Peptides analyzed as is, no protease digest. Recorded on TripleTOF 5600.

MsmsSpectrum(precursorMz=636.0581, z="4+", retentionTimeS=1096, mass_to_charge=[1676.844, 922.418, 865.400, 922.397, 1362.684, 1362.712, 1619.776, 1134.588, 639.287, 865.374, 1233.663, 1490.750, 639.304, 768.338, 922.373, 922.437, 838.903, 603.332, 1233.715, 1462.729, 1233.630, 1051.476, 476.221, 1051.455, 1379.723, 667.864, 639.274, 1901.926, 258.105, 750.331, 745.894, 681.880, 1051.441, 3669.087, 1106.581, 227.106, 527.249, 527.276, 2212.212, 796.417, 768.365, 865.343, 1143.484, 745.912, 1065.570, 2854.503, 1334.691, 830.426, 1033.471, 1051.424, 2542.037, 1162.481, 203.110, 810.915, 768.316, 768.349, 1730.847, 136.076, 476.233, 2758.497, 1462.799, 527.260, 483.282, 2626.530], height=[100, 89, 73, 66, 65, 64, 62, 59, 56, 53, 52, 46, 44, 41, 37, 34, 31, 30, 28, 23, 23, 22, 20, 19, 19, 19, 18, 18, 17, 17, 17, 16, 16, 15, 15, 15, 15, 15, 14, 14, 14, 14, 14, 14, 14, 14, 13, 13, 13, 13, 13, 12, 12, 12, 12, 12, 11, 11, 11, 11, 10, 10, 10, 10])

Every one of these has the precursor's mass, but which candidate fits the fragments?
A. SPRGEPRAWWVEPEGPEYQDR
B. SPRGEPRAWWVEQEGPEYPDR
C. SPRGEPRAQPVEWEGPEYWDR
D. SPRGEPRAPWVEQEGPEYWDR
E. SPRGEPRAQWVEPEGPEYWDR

Chosen: D (SPRGEPRAPWVEQEGPEYWDR). The counts of b and y ions that match are 1 for A, 1 for B, 13 for C, 16 for D and 14 for E.

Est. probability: 0.99
Ions assigned:
y3: 476.221
y4: 639.287
y5: 768.338
y6: 865.374
y7: 922.397
y8: 1051.441
b5: 527.260
b10: 1134.588
b11: 1233.663
b12: 1362.684
b13: 1490.750
b13^2: 745.894
b14: 1619.776
b15: 1676.844
b15^2: 838.903
b18^2: 1033.471
y5-H2O: 750.331
y9-NH3: 1162.481
b15-NH3^2: 830.426
a10: 1106.581
a12: 1334.691
internal EP: 227.106
internal EQ: 258.105
imm Y: 136.076